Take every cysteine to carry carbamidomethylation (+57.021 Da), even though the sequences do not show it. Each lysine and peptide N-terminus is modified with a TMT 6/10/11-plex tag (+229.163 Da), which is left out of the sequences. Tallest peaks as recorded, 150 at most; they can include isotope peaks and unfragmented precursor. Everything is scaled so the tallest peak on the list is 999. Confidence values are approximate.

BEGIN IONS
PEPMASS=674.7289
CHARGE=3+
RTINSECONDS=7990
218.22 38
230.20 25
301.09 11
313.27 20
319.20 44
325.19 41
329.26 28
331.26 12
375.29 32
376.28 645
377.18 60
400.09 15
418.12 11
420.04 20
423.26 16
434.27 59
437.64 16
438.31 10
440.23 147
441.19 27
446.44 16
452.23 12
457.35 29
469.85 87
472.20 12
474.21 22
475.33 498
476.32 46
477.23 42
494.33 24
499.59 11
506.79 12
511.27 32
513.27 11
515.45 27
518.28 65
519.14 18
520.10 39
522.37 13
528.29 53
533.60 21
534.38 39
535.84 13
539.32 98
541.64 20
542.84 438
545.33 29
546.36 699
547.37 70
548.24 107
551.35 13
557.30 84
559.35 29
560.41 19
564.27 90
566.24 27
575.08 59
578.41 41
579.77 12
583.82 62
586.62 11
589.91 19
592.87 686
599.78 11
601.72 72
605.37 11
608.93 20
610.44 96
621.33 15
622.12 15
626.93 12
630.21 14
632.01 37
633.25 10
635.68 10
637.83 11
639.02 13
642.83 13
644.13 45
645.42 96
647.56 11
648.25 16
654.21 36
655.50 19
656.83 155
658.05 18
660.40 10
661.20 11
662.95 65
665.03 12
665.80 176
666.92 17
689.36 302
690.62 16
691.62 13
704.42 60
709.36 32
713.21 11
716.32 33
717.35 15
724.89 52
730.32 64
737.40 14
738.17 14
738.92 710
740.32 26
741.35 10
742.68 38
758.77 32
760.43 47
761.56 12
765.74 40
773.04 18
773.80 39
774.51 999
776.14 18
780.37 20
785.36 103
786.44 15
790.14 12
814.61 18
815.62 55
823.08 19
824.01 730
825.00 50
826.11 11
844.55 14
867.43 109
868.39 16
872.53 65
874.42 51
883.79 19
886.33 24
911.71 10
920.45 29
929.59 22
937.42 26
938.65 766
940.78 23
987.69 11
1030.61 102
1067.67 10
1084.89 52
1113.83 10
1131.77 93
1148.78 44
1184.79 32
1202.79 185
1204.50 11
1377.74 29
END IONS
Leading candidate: VFVEYAPLNDVAVK (secure)
Modifications: only the fixed ones; Elemental formula: C90[13C]8H154N18[15N]2O25; Intensity explained: 50%; Backbone bonds with an ion: 11 of 13; Protein match: Uncharacterized protein (PAPYR_6162, A0ABQ8UG00); Position in protein: 1053-1066; Species: Paratrimastix pyriformis; Neutral mass: 2021.165 Da; Residues whose order the peaks leave open: F2-E4
Peak annotations: 938.65 -> b6 | 824.01 -> b13^2+ | 738.92 -> b11^2+ | 546.36 -> y3 | 376.28 -> y1 | 475.33 -> y2 | 542.84 -> y8^2+ | 689.36 -> b10^2+ | 867.43 -> b5 | 645.42 -> y4 | 469.85 -> b6^2+ | 557.30 -> b3-18 | 518.28 -> b7^2+ | 377.18 -> y1 isotope | 704.42 -> b4 | 874.42 -> y6 | 760.43 -> y5 | 1148.78 -> b8 | 578.41 -> y9^2+ | 632.01 -> b9^2+ | 920.45 -> b6-18 | 1377.74 -> b10 | 457.35 -> y2-18 | 329.26 -> b1 | 494.33 -> y7^2+ | 868.39 -> b5 isotope | 761.56 -> y5 isotope

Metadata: The sample was sourced from Paratrimastix pyriformis. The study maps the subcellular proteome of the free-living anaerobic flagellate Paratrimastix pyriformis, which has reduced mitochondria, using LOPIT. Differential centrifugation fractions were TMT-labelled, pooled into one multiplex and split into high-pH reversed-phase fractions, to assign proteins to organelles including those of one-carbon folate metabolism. Recorded for this sample: material: cells; tmt channels: differential centrifugation subcellular fractions (LOPIT). Proteins were subjected to digestion with trypsin. Measured on Orbitrap Fusion (CID). MS2 resolution: low (0.5 m/z tolerance).